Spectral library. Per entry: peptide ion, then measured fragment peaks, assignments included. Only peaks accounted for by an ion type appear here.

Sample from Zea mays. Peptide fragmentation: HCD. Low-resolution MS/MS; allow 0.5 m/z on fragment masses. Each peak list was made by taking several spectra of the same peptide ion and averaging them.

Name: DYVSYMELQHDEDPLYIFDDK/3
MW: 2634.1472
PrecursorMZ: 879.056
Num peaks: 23
147.15 65 y1
233.27 57 b4 2+
251.09 999 a2
261.16 71 b2-H2O
262.13 203 y2
279.13 423 b2
377.25 112 y3
524.32 268 y4
525.29 71 y4 13C
637.43 177 y5
638.46 64 y5 13C
800.50 135 y6
801.52 56 y6 13C
939.14 50 y15 2+
1004.78 115 y16 2+
1010.63 290 y8
1011.64 140 y8 13C
1129.80 197 y18 2+
1179.32 88 y19 2+
1248.55 107 b10-H2O
1369.70 65 y11
1506.76 88 y12
1507.84 68 y12 13C
Confidence in the match: 0.99

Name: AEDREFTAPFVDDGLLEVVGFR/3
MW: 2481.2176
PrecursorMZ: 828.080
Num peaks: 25
175.14 175 y1
379.31 396 y3
478.37 342 y4
509.50 135 b9 2+
577.45 438 y5
706.51 798 y6
707.48 286 y6 13C
819.60 999 y7
820.57 365 y7 13C
831.50 133 b7-H2O
849.49 243 b7
892.52 282 a8
920.53 962 b8
921.49 409 b8 13C
932.64 178 y8
989.65 505 y9
990.70 226 y9 13C
1104.68 219 y10
1136.62 186 a10
1164.63 421 b10
1165.62 284 b10 13C
1219.70 539 y11
1220.71 316 y11 13C
1318.80 180 y12
1319.81 144 y12 13C
Confidence in the match: 0.99